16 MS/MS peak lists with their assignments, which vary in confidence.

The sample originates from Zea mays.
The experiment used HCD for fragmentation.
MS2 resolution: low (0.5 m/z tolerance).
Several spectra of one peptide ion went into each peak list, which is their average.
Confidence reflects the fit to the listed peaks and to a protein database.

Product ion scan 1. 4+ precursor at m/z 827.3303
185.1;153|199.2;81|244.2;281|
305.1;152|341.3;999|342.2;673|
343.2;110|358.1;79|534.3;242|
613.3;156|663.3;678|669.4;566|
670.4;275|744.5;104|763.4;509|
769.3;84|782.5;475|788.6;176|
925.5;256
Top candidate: HNAPNEVPDEAAEGES[Phospho]DS[Phospho]EDEAALVDNPPK
Assignment confidence: about even, 60%
Lower-ranked matches: another sequence or form (about even, 40%)
Marked peaks:
y2: 244.2
b3-H2O: 305.1
y3: 341.3
b5: 534.3
b6: 663.3
y6: 669.4
y6 isotope: 670.4
y7: 782.5

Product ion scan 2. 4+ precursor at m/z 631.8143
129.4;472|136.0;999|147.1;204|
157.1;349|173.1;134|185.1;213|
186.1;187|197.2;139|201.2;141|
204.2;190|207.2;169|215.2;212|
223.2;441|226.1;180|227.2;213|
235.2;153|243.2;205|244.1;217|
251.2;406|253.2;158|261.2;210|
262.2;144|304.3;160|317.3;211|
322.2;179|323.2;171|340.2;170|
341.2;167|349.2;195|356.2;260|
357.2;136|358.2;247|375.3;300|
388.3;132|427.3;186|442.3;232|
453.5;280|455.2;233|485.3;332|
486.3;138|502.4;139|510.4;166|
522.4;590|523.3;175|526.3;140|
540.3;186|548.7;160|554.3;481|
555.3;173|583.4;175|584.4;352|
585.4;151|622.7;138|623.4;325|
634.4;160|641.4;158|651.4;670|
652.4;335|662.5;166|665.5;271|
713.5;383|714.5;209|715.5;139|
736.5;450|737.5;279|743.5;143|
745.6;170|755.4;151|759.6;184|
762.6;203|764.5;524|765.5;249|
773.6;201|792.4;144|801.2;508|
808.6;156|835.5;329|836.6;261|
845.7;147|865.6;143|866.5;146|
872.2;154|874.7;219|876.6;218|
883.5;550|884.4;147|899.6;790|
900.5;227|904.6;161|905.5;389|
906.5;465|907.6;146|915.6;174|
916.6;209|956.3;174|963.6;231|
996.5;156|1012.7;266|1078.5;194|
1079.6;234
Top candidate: HIAYVEYSKPEEATAALEFNNK
Assignment confidence: almost certain, 99%
Theoretical neutral mass: 2523.2282 Da
Bonds covered: 17 of 21
Marked peaks:
imm(Y): 136.0
y1: 147.1
a2: 223.2
y2-H2O or b4++: 243.2
b2: 251.2
y2: 261.2
b3-H2O: 304.3
b3: 322.2
y3: 375.3
b4: 485.3
b4 isotope: 486.3
y4: 522.4
y4 isotope: 523.3
b5: 584.4
b5 isotope: 585.4
y5-NH3: 634.4
y5: 651.4
y5 isotope: 652.4
b6: 713.5
b6 isotope: 714.5
b13++: 759.6
y6: 764.5
y6 isotope: 765.5
y7: 835.5
b15++: 845.7
b7: 876.6
y8: 906.5
y8 isotope: 907.6
b8: 963.6
y10: 1078.5

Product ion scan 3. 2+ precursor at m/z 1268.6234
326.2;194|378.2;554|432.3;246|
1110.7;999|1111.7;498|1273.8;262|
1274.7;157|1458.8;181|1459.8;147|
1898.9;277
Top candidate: FTEIFPVEDANYPYSAFIASVR
Assignment confidence: highly likely, 90%
Theoretical neutral mass: 2535.2322 Da
Bonds covered: 6 of 21
Marked peaks:
b3: 378.2
y4: 432.3
y10: 1110.7
y10 isotope: 1111.7
y11: 1273.8
y11 isotope: 1274.7
y13: 1458.8
y13 isotope: 1459.8
y17: 1898.9

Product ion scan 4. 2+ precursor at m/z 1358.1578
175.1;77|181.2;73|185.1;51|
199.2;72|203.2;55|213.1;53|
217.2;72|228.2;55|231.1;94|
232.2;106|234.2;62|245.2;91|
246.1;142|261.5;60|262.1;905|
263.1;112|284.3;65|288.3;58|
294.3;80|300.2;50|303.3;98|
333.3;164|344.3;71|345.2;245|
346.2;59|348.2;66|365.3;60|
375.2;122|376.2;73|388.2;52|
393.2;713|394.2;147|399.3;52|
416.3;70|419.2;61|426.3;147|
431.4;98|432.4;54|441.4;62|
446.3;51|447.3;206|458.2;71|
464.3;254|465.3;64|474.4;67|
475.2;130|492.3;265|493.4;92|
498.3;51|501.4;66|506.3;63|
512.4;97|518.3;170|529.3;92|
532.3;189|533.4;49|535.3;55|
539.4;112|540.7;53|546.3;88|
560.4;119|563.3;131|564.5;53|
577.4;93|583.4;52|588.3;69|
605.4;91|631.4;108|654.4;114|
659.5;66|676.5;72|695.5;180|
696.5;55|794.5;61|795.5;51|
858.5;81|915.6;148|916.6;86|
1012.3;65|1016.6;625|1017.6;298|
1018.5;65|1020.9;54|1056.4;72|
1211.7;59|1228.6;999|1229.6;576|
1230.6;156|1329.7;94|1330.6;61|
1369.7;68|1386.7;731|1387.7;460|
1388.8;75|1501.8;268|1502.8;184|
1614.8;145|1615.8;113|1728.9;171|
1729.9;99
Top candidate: FNMVIAPTLNLDGTPDTGYYTQAGR
Assignment confidence: almost certain, 99%
Theoretical neutral mass: 2714.3010 Da
Bonds covered: 20 of 24
Marked peaks:
y1: 175.1
y2: 232.2
a2: 234.2
b2-NH3: 245.2
b2: 262.1
y3: 303.3
a3: 365.3
b3-H2O: 375.2
b3: 393.2
b3 isotope: 394.2
y4: 431.4
a4: 464.3
b4-H2O: 474.4
b4-NH3: 475.2
b4: 492.3
b4 isotope: 493.4
y5: 532.3
y5 isotope: 533.4
a5: 577.4
b5-NH3: 588.3
b5: 605.4
b6-NH3: 659.5
b6: 676.5
y6: 695.5
y6 isotope: 696.5
y7: 858.5
y8: 915.6
y8 isotope: 916.6
y9: 1016.6
y9 isotope: 1017.6
y11: 1228.6
y11 isotope: 1229.6
y12: 1329.7
y12 isotope: 1330.6
y13: 1386.7
y13 isotope: 1387.7
y14: 1501.8
y14 isotope: 1502.8
y15: 1614.8
y15 isotope: 1615.8
y16: 1728.9
y16 isotope: 1729.9

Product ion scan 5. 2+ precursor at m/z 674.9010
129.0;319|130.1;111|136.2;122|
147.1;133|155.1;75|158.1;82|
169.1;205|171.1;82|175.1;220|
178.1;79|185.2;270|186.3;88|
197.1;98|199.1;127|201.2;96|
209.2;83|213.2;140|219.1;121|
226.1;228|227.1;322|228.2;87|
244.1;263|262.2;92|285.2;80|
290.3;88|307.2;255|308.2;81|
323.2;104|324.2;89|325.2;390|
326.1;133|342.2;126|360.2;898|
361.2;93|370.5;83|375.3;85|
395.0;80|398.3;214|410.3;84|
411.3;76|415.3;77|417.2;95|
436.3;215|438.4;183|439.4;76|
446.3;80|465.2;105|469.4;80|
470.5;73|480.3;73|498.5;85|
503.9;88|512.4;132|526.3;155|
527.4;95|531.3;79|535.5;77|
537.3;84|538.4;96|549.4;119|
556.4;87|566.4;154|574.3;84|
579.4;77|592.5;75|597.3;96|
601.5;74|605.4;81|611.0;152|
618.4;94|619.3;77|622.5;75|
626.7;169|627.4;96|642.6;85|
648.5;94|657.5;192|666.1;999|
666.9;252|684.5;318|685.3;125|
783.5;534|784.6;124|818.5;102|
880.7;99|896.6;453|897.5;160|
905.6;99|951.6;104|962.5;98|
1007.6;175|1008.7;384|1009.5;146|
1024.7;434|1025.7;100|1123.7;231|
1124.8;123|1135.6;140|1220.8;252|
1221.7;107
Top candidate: KPVQIVSAGAGPPK
Assignment confidence: almost certain, 99%
Theoretical neutral mass: 1347.7874 Da
Bonds covered: 13 of 13
Marked peaks:
y1-H2O: 129.0
y1: 147.1
b2-NH3: 209.2
b2: 226.1
y2: 244.1
b3-H2O: 307.2
y3-H2O: 323.2
b3: 325.2
y4: 398.3
b4-NH3: 436.3
y5: 469.4
y6: 526.3
a5: 538.4
b5-NH3: 549.4
b5: 566.4
y7-H2O: 579.4
y7: 597.3
y13++: 611.0
b6-NH3: 648.5
prec-H2O++: 666.1
y8: 684.5
y8 isotope: 685.3
y9: 783.5
y9 isotope: 784.6
b9: 880.7
y10: 896.6
y10 isotope: 897.5
b10: 951.6
b11: 1008.7
b11 isotope: 1009.5
y11: 1024.7
y11 isotope: 1025.7
y12: 1123.7
y12 isotope: 1124.8
y13: 1220.8
y13 isotope: 1221.7

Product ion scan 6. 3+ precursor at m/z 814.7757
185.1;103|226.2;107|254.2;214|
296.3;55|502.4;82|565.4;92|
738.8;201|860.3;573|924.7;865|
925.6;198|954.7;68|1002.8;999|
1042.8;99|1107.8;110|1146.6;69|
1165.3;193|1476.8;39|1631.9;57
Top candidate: IDLPGVESIEELRTPGYAELLK
Assignment confidence: highly likely, 90%
Theoretical neutral mass: 2441.3054 Da
Bonds covered: 6 of 21
Marked peaks:
y4: 502.4
y10-H2O++: 565.4
y20+++: 738.8
y15++: 860.3
y16++: 924.7
y18++: 1002.8
y20++: 1107.8
y21++: 1165.3

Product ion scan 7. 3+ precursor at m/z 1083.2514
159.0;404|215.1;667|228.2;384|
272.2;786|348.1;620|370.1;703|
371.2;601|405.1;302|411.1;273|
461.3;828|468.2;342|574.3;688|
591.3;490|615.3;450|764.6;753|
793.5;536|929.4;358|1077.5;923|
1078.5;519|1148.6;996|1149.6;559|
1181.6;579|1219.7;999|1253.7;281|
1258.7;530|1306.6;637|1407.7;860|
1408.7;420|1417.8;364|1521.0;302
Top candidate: KLQPQVVVTGMAQFEAITSAAFENLLNVTK
Assignment confidence: highly likely, 90%
Theoretical neutral mass: 3246.7322 Da
Bonds covered: 12 of 29
Marked peaks:
b3: 370.1
y4: 461.3
y5: 574.3
b11++: 591.3
b14++: 764.6
b7: 793.5
y9: 1077.5
y9 isotope: 1078.5
y10: 1148.6
y10 isotope: 1149.6
b11: 1181.6
y11: 1219.7
y12: 1306.6
y13: 1407.7
y13 isotope: 1408.7
y14: 1521.0

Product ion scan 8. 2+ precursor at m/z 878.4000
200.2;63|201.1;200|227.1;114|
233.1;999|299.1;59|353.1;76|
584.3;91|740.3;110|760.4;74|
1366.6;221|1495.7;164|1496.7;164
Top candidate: FLEDGDEVILTGC[Carbamidomethyl]C[Carbamidomethyl]K
Assignment confidence: about even, 60%
Lower-ranked matches: another sequence or form (about even, 40%)
Marked peaks:
a2: 233.1
y12: 1366.6
y13: 1495.7
y13 isotope: 1496.7

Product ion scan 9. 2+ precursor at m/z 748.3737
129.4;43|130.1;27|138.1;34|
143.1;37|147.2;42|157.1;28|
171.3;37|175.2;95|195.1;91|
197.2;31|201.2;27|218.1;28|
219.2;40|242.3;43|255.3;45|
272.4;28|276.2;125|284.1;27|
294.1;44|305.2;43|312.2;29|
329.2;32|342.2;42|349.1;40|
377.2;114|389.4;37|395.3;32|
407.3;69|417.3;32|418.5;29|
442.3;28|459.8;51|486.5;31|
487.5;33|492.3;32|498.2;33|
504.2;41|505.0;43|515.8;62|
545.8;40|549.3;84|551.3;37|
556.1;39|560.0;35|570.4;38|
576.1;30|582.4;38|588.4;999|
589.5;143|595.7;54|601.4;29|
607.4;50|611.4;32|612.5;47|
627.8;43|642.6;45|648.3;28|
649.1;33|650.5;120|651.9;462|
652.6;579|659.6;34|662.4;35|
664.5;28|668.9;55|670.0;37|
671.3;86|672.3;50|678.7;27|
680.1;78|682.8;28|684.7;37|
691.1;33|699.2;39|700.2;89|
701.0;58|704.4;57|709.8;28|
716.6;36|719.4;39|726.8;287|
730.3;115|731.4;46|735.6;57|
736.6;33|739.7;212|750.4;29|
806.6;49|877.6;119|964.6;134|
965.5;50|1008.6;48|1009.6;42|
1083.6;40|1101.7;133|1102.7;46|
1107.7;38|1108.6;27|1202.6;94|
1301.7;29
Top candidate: HGVTHSASSFVNPR
Assignment confidence: almost certain, 99%
Theoretical neutral mass: 1494.7328 Da
Bonds covered: 9 of 13
Marked peaks:
y1-H2O: 157.1
y1: 175.2
b2: 195.1
y2-NH3: 255.3
y2: 272.4
b3-H2O: 276.2
b3: 294.1
b4-H2O: 377.2
b4: 395.3
b6-H2O: 601.4
b13-H2O++: 652.6
y6: 719.4
prec-H2O++: 739.7
y7: 806.6
y8: 877.6
y9: 964.6
y9 isotope: 965.5
y10-H2O: 1083.6
y10: 1101.7
y10 isotope: 1102.7
y11: 1202.6
y12: 1301.7

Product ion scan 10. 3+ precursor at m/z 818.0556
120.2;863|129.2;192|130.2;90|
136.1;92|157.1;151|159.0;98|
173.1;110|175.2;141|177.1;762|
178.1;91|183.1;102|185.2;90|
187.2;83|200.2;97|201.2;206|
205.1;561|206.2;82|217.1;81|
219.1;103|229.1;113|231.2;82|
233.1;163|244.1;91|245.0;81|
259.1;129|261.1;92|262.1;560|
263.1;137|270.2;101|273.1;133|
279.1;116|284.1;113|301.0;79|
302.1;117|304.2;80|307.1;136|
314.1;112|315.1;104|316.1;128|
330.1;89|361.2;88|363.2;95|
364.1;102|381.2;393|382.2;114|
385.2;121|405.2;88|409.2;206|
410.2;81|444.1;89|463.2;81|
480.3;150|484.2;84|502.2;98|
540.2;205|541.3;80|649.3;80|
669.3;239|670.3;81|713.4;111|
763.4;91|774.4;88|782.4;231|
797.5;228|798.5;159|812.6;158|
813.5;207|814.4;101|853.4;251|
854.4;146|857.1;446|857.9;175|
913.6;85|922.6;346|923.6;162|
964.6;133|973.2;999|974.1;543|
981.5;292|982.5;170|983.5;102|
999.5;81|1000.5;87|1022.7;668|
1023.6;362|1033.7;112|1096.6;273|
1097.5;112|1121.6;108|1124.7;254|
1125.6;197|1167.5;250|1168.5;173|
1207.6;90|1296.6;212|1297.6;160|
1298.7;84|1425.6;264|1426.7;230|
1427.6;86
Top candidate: GFGFVTMSTVEEADKAIEMFSR
Assignment confidence: almost certain, 99%
Theoretical neutral mass: 2451.1450 Da
Bonds covered: 14 of 21
Marked peaks:
imm(F): 120.2
y1-H2O: 157.1
y1: 175.2
a2: 177.1
b2: 205.1
b3-H2O or y2-H2O: 244.1
y2 or b3: 262.1
a4: 381.2
y3 or b4: 409.2
a5: 480.3
y4: 540.2
y4 isotope: 541.3
y5: 669.3
y5 isotope: 670.3
y12++: 713.4
y6: 782.4
y14++: 813.5
y7: 853.4
y7 isotope: 854.4
y15++: 857.1
y16++: 922.6
y17++: 973.2
y8: 981.5
y8 isotope: 982.5
a10: 999.5
y18++ or b19++: 1022.7
y20++: 1124.7
y10: 1167.5
y10 isotope: 1168.5
y11: 1296.6
y11 isotope: 1297.6
y12: 1425.6
y12 isotope: 1426.7

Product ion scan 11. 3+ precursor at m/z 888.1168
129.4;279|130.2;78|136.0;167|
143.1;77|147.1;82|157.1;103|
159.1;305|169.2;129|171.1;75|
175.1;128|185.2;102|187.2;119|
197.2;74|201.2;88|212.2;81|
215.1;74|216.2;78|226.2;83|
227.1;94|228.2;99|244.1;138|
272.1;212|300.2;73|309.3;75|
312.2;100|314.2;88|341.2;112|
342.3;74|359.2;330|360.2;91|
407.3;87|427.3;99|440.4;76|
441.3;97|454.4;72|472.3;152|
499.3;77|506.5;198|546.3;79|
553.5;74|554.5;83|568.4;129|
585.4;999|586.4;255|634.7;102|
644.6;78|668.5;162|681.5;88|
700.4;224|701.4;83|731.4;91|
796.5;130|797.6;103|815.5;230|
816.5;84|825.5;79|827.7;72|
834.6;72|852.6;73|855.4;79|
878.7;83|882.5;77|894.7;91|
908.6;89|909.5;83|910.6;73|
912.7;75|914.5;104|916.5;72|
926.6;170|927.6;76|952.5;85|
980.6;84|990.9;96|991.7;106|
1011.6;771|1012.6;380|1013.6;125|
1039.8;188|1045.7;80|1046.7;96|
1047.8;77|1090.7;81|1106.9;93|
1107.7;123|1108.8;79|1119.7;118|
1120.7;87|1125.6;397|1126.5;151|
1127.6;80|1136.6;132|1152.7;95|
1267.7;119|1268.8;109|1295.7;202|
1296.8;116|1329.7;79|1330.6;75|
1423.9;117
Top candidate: GDWIKPGATIIDVGIN[Deamidated]PVDDPESPR
Assignment confidence: almost certain, 98%
Theoretical neutral mass: 2661.3286 Da
Bonds covered: 13 of 24
Marked peaks:
imm(W): 159.1
y1: 175.1
y2: 272.1
b3-H2O or y3-H2O: 341.2
b3 or y3: 359.2
b4: 472.3
y9++: 506.5
y5: 585.4
y5 isotope: 586.4
b12++: 634.7
y6: 700.4
y6 isotope: 701.4
y21+++: 731.4
y7: 815.5
y7 isotope: 816.5
b8: 825.5
prec-H2O+++: 882.5
b9-H2O: 908.6
y8: 914.5
b9: 926.6
b9 isotope: 927.6
y9: 1011.6
y9 isotope: 1012.6
b20++ or b10: 1039.8
y10: 1126.5
y10 isotope: 1127.6
b12: 1267.7
b12 isotope: 1268.8
b14: 1423.9

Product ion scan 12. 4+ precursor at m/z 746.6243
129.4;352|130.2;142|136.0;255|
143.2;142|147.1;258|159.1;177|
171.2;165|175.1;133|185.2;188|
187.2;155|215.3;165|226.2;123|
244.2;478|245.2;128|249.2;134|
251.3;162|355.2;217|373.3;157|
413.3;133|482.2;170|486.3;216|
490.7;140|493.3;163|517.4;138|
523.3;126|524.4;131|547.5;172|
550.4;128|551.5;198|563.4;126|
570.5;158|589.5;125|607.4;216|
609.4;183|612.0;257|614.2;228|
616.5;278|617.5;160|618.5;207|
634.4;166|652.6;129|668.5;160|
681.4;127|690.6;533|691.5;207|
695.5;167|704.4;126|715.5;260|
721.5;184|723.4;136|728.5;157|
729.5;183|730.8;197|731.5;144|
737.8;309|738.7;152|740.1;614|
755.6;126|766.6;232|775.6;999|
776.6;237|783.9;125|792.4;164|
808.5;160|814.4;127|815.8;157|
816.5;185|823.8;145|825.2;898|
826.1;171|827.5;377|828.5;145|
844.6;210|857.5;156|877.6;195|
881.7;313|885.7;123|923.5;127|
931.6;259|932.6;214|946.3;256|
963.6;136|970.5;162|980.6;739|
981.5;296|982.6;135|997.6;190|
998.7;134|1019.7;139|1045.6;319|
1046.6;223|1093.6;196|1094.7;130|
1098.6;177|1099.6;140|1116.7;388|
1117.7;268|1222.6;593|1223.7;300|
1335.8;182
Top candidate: HLELNNSDGLEIVAVGSHTGIHTTDEPK
Assignment confidence: almost certain, 99%
Theoretical neutral mass: 2982.4683 Da
Bonds covered: 18 of 27
Marked peaks:
y1: 147.1
y2-H2O: 226.2
y2: 244.2
b2: 251.3
y3: 373.3
b4: 493.3
b10++: 547.5
y5 or b5-H2O: 589.5
b5: 607.4
b11++: 612.0
b12++: 668.5
y6 or y13++: 690.6
b6-NH3: 704.4
b6: 721.5
y14++: 740.1
y15++: 775.6
b7: 808.5
y16++: 825.2
y7: 827.5
y7 isotope: 828.5
y17++: 881.7
b8: 923.5
y18++: 946.3
b9: 980.6
b9 isotope: 981.5
y9: 997.6
y9 isotope: 998.7
b10: 1093.6
b10 isotope: 1094.7
y10: 1098.6
y10 isotope: 1099.6
b11: 1222.6
b11 isotope: 1223.7
b12: 1335.8

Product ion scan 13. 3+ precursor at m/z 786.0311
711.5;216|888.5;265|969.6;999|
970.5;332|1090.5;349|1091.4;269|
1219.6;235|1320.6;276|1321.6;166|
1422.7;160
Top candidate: GDFVDENSATTESDIEETLKR
Assignment confidence: highly likely, 90%
Theoretical neutral mass: 2355.0714 Da
Bonds covered: 6 of 20
Marked peaks:
y12++: 711.5
y7: 888.5
y17++: 969.6
y9: 1090.5
y10: 1219.6
y11: 1320.6
y11 isotope: 1321.6

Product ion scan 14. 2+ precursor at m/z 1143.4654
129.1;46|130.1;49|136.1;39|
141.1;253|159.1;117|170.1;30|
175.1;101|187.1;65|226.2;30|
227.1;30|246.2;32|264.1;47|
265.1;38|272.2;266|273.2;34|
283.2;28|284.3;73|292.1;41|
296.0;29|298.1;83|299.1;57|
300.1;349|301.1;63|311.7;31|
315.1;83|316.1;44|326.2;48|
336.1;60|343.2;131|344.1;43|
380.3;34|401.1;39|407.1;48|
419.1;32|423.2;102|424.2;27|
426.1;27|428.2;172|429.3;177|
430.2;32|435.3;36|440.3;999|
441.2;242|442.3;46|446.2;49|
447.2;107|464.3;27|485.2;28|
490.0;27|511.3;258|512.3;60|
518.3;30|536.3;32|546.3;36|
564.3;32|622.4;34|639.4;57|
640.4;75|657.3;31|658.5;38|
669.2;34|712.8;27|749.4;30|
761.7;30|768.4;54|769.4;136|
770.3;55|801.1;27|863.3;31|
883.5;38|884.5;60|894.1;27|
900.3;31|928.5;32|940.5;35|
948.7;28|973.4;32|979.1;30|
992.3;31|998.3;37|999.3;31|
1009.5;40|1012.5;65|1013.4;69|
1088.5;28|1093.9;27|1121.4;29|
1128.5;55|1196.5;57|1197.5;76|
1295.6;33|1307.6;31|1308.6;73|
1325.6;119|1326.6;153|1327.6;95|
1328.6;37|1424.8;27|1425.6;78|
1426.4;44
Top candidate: IWQYGDVES[Phospho]DEDEQ[Deamidated]APPAR
Assignment confidence: almost certain, 99%
Theoretical neutral mass: 2284.9162 Da
Bonds covered: 12 of 18
Marked peaks:
imm(Y): 136.1
imm(W): 159.1
y1: 175.1
y2: 246.2
a2: 272.2
b2: 300.1
y3-NH3: 326.2
y3: 343.2
y4-NH3: 423.2
y4-NH3 isotope: 424.2
b3: 428.2
y4: 440.3
y4 isotope: 441.2
y5: 511.3
y5 isotope: 512.3
y6-H2O: 622.4
y6: 640.4
y7: 769.4
y7 isotope: 770.3
y8: 884.5
b8-H2O: 973.4
y9: 1013.4
y10: 1128.5
y11-H3PO4: 1197.5
y12-H3PO4: 1326.6
y12-H3PO4 isotope: 1327.6
y13-H3PO4: 1425.6
y13-H3PO4 isotope: 1426.4

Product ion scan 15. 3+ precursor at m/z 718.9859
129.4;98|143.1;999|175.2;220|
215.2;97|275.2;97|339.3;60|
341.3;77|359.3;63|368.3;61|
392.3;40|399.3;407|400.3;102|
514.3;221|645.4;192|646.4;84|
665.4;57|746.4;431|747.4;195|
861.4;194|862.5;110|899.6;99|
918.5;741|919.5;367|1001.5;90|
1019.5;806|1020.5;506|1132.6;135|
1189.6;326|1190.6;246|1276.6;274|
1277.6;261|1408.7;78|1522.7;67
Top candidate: GLGLEYDMSGLTGDTMDSHR
Assignment confidence: almost certain, 99%
Theoretical neutral mass: 2153.9358 Da
Bonds covered: 13 of 19
Marked peaks:
a2: 143.1
y1: 175.2
b4: 341.3
y3: 399.3
y3 isotope: 400.3
y4: 514.3
y5: 645.4
y5 isotope: 646.4
y6: 746.4
y6 isotope: 747.4
y7: 861.4
y7 isotope: 862.5
y8: 918.5
y8 isotope: 919.5
y9-H2O: 1001.5
y9: 1019.5
y9 isotope: 1020.5
y10: 1132.6
y11: 1189.6
y11 isotope: 1190.6
y12: 1276.6
y12 isotope: 1277.6
y14: 1522.7

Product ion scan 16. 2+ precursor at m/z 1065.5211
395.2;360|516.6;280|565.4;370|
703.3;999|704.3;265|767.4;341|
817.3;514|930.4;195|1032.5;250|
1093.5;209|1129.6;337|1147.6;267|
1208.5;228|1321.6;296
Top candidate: GHLSVSDLLDYINPDQESK
Assignment confidence: highly likely, 90%
Theoretical neutral mass: 2129.0277 Da
Bonds covered: 7 of 18
Marked peaks:
b4: 395.2
y6: 703.3
y6 isotope: 704.3
y7: 817.3
y8: 930.4
y9: 1093.5
y10: 1208.5
y11: 1321.6